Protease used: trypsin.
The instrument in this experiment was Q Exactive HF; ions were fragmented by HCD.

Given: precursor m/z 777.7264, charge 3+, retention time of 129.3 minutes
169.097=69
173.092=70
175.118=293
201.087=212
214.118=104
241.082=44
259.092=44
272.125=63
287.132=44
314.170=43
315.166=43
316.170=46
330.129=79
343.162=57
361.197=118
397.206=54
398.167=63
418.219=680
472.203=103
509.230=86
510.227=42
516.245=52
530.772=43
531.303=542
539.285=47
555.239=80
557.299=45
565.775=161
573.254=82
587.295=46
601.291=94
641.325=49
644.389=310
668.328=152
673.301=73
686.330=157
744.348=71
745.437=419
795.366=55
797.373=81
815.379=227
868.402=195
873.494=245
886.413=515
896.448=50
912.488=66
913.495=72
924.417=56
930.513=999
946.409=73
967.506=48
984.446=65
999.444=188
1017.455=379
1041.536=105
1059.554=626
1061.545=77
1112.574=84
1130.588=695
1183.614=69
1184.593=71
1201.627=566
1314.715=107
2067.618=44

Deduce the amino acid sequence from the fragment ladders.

The neutral mass is 2330.157 Da for the 3+ precursor at m/z 777.7264.

We read the y series from the C-terminus, starting from water plus a proton (19.018):
y1 175.118: +156.100 = R
y2 361.197: +186.079 = W
y3 418.219: +57.022 = G
y4 531.303: +113.084 = L/I
y5 644.389: +113.086 = L/I
y6 745.437: +101.048 = T
y7 873.494: +128.057 = Q
y8 930.513: +57.019 = G
y9 1059.554: +129.041 = E
y10 1130.588: +71.034 = A
y11 1201.627: +71.039 = A
y12 1314.715: +113.088 = L/I
The gap from the last y ion to the whole peptide (MH+) is 1016.45, which corresponds to a gap, not read here

b ladder as read from the N-terminus, with a proton (1.007) as the base:
b? 214.118: +213.111 = maybe G + R, or N + V; order not shown
b? 343.162: +129.044 = E
b? 472.203: +129.041 = E
b? 573.254: +101.051 = T
b? 686.330: +113.076 = L/I
b? 815.379: +129.049 = E
b? 886.413: +71.034 = A
b? 1017.455: +131.042 = M

These singly charged ions give only part of the sequence: <213.111>EETLEAMLAAEGQTLLGWR. I and L are not distinguished.

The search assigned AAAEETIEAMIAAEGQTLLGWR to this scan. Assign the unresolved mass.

AAA weighs 213.111, for the gap of 213.111.
Its calculated mass is 2330.158 Da, and the precursor gives 2330.157.

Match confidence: 99%
What each peak is: 173.092 -> internal-AE-CO, 175.118 -> y1, 201.087 -> internal-AE, 214.118 -> b3, 241.082 -> internal-EE-H2O, 259.092 -> internal-EE, 272.125 -> internal-AAE, 314.170 -> internal-IEA, 315.166 -> a4, 316.170 -> internal-AMI, 330.129 -> internal-AEE, 343.162 -> b4, 361.197 -> y2, 418.219 -> y3, 472.203 -> b5, 531.303 -> y4, 555.239 -> b6-H2O, 573.254 -> b6, 644.389 -> y5, 668.328 -> b7-H2O, 686.330 -> b7, 745.437 -> y6, 797.373 -> b8-H2O, 815.379 -> b8, 868.402 -> b9-H2O, 873.494 -> y7, 886.413 -> b9, 913.495 -> y8-NH3, 930.513 -> y8, 999.444 -> b10-H2O, 1017.455 -> b10, 1041.536 -> y9-H2O, 1059.554 -> y9, 1112.574 -> y10-H2O, 1130.588 -> y10, 1183.614 -> y11-H2O, 1184.593 -> y11-NH3, 1201.627 -> y11, 1314.715 -> y12